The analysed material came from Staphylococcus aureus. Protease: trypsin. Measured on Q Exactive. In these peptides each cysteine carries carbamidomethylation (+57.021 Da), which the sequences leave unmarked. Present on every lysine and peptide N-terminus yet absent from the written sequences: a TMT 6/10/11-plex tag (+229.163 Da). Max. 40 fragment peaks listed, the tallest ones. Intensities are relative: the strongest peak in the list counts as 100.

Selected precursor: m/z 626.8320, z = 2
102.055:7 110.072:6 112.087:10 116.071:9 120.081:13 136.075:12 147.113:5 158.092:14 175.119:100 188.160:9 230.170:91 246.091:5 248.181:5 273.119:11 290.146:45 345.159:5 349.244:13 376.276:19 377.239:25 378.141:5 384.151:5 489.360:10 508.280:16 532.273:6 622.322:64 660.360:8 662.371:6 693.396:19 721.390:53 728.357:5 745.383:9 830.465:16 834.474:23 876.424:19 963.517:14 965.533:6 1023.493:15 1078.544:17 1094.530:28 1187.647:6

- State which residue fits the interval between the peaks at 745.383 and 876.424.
  The match is methionine (M): gap 131.041, residue mass 131.040.

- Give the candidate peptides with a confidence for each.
  FMNVLEDR [confident, 99%]

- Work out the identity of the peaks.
  y1 at 175.12, y2 at 290.15, y4 at 532.27, y6 at 745.38, y7 at 876.42, b1 at 377.24, b2 at 508.28, b3 at 622.32, b4 at 721.39, b5 at 834.47, b6 at 963.52, b7 at 1078.54, y1-17 at 158.09, y2-17 at 273.12, y6-17 at 728.36, a1 at 349.24, a4 at 693.40, internal MN at 246.09, internal MNV at 345.16, immonium E at 102.06, immonium R-17 at 112.09, immonium F at 120.08, cleaved tag at 230.17

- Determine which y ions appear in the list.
  y1, y2, y4, y6 and y7.

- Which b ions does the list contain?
  b1, b2, b3, b4, b5, b6 and b7.

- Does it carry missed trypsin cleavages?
  No, none.

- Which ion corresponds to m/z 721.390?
  What appears at m/z 721.390 is b4, namely the first 4 residues (FMNV), charge 1+.